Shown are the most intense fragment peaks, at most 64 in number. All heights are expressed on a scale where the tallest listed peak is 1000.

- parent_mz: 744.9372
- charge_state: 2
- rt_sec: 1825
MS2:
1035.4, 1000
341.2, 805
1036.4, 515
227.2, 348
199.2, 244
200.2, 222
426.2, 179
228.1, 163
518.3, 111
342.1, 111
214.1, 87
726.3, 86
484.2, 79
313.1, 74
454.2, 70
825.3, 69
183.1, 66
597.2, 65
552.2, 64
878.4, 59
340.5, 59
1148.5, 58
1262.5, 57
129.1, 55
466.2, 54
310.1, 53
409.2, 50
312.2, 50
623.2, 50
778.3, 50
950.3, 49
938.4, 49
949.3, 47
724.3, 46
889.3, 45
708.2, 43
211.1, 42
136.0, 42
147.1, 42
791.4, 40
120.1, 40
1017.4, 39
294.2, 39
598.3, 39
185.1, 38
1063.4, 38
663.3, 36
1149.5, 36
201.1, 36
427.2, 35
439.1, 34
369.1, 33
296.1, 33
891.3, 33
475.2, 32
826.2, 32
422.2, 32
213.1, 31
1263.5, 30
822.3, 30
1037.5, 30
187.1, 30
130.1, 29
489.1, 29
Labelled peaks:
- 147.1: y1
- 310.1: y2
- 439.1: y3
- 552.2: y4
- 623.2: y5
- 724.3: y6
- 825.3: y7
- 938.4: y8
- 1035.4: y9
- 518.3: y9++
- 1148.5: y10
- 1262.5: y11
- 227.2: b2
- 341.2: b3
- 454.2: b4
- 422.2: y3-NH3
- 1017.4: y9-H2O
- 199.2: a2
- 313.1: a3
- 426.2: a4
- 136.0: immonium Y
- 826.2: y7 isotope
- 1036.4: y9 isotope
- 1149.5: y10 isotope
- 1263.5: y11 isotope
Assignment: ILNIPLTTALEYK
Confidence in the match: confident
Lower-ranked matches: nothing close
Modified residues: none | Formula: C70H117N15O20 | Intensity explained: 66% | Backbone bonds with an ion: 11 of 12 | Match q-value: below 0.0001 | From protein: Eukaryotic translation initiation factor 4E homologous protein, isoform D (eIF4EHP, A0A0B4JDB9) | Stretches of unproven order: none

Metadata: The study covers Drosophila melanogaster and Homo sapiens. Recorded for this sample: strain: S2. The digestion used trypsin. The mass spectrometer used for acquisition was Orbitrap Fusion. Fragment masses are of low resolution, good to about 0.5 m/z.